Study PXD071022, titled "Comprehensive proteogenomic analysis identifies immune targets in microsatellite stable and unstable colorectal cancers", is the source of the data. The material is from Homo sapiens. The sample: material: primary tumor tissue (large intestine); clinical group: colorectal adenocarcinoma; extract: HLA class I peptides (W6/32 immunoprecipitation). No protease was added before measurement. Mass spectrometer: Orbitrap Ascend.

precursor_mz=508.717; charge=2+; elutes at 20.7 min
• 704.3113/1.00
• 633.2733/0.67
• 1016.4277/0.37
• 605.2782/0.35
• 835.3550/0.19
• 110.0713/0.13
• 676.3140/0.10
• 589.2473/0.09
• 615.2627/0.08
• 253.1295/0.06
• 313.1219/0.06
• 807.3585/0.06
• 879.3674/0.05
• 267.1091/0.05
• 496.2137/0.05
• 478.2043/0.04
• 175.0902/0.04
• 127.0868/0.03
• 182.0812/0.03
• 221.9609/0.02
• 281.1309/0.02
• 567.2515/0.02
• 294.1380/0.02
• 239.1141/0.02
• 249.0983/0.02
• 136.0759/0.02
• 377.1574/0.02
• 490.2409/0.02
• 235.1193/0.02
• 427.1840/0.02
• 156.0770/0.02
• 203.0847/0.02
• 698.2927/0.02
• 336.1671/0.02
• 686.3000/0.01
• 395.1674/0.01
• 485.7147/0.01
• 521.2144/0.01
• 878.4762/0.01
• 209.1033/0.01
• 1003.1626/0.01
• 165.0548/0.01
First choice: HEQTHAMY
Match confidence: 99%
Modifications: none; Elemental formula: C43H61N13O14S; Share of listed intensity explained: 89%; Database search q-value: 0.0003; Protein: Ataxin-2 (ATXN2, Q99700); Protein positions: 1098-1105; Protein's organism: Homo sapiens; Neutral mass: 1015.419 Da; Residues whose order the peaks leave open: none
Marked peaks:
704.3113	b6
633.2733	b5
1016.4277	parent
605.2782	a5
835.3550	b7
110.0713	imm(H)
676.3140	a6
615.2627	b5-H2O
313.1219	y2
807.3585	a7
879.3674	y7
267.1091	b2
496.2137	b4
478.2043	b4-H2O
175.0902	int(AM-CO)
182.0812	y1
239.1141	a2
249.0983	b2-H2O
136.0759	imm(Y)
377.1574	b3-H2O
203.0847	int(AM)
686.3000	b6-H2O
395.1674	b3
521.2144	y4
209.1033	int(HA)